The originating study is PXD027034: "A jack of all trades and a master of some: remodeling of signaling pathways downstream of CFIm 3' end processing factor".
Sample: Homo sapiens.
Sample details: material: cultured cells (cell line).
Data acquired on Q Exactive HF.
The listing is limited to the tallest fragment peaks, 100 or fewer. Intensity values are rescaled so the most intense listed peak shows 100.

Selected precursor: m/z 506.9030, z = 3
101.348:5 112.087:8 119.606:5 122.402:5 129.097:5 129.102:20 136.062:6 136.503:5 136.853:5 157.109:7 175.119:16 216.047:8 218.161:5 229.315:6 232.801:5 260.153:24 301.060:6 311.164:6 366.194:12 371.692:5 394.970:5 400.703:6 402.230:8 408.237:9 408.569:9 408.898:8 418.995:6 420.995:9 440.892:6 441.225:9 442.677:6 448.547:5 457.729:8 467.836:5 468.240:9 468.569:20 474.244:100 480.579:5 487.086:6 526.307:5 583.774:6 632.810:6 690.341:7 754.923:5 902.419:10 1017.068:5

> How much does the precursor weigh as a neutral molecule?
Take the m/z, subtract 1.00728, multiply what remains by 3, and you get 1517.687 Da.

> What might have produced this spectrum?
RVHNNS(ph)PDTSRR
Match probability: 0.99

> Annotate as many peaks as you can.
  175.119 y1
  260.153 y4^2
  366.194 y6^2
  311.164 b5^2
  157.109 y1-18
  400.703 y7-98^2
  457.729 y8-98^2
  632.810 y11-98^2
  690.341 b6-98
  902.419 b8-98
  474.244 precursor-98^3
  112.087 immonium R-17

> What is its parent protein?
BUD13 homolog (BUD13, Q9BRD0), residues 243 to 254.

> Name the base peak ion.
It is precursor-98^3 at m/z 474.244: the whole peptide after loss of phosphoric acid.